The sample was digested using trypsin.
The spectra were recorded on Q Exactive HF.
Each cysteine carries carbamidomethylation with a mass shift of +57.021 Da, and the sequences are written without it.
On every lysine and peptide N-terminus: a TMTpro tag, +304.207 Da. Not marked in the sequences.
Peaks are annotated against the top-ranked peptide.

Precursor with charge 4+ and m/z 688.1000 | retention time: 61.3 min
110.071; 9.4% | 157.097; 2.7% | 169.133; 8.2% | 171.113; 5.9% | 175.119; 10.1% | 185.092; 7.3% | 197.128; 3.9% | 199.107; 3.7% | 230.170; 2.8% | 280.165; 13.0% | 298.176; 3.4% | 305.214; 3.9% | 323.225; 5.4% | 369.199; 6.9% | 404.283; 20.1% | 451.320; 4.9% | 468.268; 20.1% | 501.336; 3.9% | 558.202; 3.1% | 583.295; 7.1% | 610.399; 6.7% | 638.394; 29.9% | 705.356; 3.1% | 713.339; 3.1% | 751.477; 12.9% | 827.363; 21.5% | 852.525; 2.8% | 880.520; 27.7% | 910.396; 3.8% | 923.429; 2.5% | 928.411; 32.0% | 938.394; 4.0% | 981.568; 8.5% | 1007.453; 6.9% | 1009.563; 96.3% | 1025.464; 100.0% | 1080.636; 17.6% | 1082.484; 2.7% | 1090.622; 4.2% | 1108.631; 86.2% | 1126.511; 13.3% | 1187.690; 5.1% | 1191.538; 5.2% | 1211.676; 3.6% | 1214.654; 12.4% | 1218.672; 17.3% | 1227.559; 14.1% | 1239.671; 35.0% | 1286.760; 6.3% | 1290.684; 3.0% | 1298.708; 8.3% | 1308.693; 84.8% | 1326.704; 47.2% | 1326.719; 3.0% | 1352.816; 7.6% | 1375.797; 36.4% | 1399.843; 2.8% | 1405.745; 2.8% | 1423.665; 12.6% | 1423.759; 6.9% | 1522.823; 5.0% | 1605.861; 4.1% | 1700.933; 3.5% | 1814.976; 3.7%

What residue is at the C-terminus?
Arginine (R)

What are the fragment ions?
110.071 -> immonium H, 157.097 -> internal VG, 169.133 -> internal PV-CO, 171.113 -> internal TP-CO, 175.119 -> y1, 185.092 -> internal SP, 197.128 -> internal PV, 199.107 -> internal TP, 280.165 -> internal PVT-H2O, 298.176 -> internal PVT, 305.214 -> intact tag, 369.199 -> y3, 404.283 -> b1, 468.268 -> y4, 501.336 -> b2, 558.202 -> internal PTDED, 583.295 -> y5, 610.399 -> a3, 638.394 -> b3, 705.356 -> internal PHLEEV, 751.477 -> b4, 827.363 -> y7, 852.525 -> a5, 880.520 -> b5, 910.396 -> y8-H2O, 928.411 -> y8, 981.568 -> a6, 1007.453 -> y9-H2O, 1009.563 -> b6, 1025.464 -> y9, 1080.636 -> a7, 1090.622 -> b7-H2O, 1108.631 -> b7, 1126.511 -> y10, 1211.676 -> a8, 1227.559 -> y11, 1239.671 -> b8, 1298.708 -> a9, 1308.693 -> b9-H2O, 1326.704 -> b9, 1405.745 -> b10-H2O, 1423.759 -> b10, 1522.823 -> b11, 1605.861 -> b12-H2O

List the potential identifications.
VPHLEEVMSPVTTPTDEDVGHR [0.99]

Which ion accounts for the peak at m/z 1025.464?
The ion observed at m/z 1025.464 is y9. It represents the last 9 residues (PTDEDVGHR), charge 1+.

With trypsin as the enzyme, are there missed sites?
None.